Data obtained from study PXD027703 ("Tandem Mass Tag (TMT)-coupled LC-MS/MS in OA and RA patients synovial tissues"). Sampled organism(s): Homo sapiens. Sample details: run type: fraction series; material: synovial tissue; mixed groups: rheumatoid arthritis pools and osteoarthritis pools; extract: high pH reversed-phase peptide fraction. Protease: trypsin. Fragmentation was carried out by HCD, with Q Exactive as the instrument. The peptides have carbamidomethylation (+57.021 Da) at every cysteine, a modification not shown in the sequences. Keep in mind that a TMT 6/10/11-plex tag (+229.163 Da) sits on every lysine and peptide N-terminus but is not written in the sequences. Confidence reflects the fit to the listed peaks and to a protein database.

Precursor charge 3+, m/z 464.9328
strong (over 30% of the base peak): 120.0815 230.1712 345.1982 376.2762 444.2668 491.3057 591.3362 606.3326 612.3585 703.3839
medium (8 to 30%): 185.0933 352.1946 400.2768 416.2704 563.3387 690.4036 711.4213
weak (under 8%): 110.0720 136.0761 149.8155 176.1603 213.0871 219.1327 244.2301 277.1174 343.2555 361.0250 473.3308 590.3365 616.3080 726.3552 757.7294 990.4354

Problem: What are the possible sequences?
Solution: {"DVFVPDDK": 0.99}

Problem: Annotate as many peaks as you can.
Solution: 120.08 (Imm-F), 185.09 (int PD-CO), 213.09 (int PD), 230.17 (cleaved tag), 345.20 (b1), 352.19 (y4²⁺), 376.28 (y1), 416.27 (a2), 444.27 (b2), 491.31 (y2), 563.34 (a3), 591.34 (b3), 606.33 (y3), 690.40 (b4), 703.38 (y4)